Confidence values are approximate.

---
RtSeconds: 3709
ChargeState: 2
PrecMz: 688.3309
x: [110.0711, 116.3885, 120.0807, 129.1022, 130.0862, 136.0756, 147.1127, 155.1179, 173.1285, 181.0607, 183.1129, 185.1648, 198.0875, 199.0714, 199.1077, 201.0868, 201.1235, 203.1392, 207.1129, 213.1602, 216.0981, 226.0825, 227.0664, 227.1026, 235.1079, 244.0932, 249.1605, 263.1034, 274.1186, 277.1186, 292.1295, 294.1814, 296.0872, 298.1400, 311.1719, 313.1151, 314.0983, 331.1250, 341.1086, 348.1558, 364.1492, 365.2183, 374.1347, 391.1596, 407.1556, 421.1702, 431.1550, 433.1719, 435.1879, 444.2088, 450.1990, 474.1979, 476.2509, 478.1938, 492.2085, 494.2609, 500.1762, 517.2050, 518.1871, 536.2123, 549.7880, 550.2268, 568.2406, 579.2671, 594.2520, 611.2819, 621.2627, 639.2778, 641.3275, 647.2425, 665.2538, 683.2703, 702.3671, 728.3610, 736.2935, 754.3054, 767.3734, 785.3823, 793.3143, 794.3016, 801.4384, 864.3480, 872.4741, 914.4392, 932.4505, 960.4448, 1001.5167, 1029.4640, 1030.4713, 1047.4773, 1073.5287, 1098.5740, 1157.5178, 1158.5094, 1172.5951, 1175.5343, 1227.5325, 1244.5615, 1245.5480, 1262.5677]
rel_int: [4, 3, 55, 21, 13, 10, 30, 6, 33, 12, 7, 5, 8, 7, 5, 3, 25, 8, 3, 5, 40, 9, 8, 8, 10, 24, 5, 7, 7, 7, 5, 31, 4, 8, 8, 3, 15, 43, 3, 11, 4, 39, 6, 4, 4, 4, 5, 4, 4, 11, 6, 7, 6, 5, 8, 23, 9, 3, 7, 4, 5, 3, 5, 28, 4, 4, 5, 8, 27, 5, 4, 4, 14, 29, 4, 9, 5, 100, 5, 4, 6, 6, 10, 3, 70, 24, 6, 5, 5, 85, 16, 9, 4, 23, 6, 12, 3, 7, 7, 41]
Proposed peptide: ISQDFGSFEAFK, 0.99
Modifications: none
Elemental formula: C64H90N14O20
Explained intensity: 73%
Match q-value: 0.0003
Precursor neutral mass: 1374.647 Da
Stretches of unproven order: none
Ions assigned: {"147.11": "y1 +K", "294.18": "y2 +F", "365.22": "y3 +A", "494.26": "y4 +E", "641.33": "y5 +F", "728.36": "y6 +S", "785.38": "y7 +G", "932.45": "y8 +F", "1047.48": "y9 +D", "1175.53": "y10 +Q", "1262.57": "y11 +S", "201.12": "b2 +IS", "444.21": "b4 +QD", "129.10": "y1-18", "130.09": "y1-17", "476.25": "y4-18", "767.37": "y7-18", "914.44": "y8-18", "1029.46": "y9-18", "1157.52": "y10-18", "1158.51": "y10-17", "579.27": "y10-18^2+", "1244.56": "y11-18", "1245.55": "y11-17", "183.11": "b2-18", "311.17": "b3-18", "173.13": "a2", "198.09": "internal SQ-18", "201.09": "internal EA", "207.11": "internal SF-28", "216.10": "internal SQ", "235.11": "internal SF", "244.09": "internal QD", "263.10": "internal DF", "274.12": "internal FGS-18", "277.12": "internal FE", "292.13": "internal FGS", "313.12": "internal SQD-18", "331.13": "internal SQD", "348.16": "internal FEA", "364.15": "internal SFE", "391.16": "internal QDF", "407.16": "internal DFGS", "421.17": "internal GSFE", "435.19": "internal SFEA", "478.19": "internal SQDF", "120.08": "immonium F", "1030.47": "y9-18 13C"}
Likely also present: LYPEAVGWVAGGR [z=2] - y7 702.37, y8 801.44, y9 872.47, y10 1001.52, y11 1098.57

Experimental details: The protease used was trypsin. Fragmentation by HCD; spectra measured on Orbitrap Exploris 480.